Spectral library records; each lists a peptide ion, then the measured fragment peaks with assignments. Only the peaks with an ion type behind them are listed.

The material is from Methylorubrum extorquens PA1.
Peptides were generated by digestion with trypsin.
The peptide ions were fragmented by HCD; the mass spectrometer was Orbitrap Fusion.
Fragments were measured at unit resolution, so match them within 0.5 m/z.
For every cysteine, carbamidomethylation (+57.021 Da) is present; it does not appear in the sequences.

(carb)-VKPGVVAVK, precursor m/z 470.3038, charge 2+
[129.16, 100](y1-H2O) [143.19, 4](b1) [147.08, 6](y1) [228.10, 15](y2-H2O)
[254.10, 13](b2-NH3) [317.11, 4](y3) [335.13, 13](y7++) [399.36, 11](y8++)
[416.26, 5](y4) [425.27, 3](b4) [524.32, 3](b5) [572.42, 5](y6)
[573.39, 2](y6 13C) [669.46, 93](y7) [670.52, 18](y7 13C) [694.46, 2](b7)
Match probability: 90%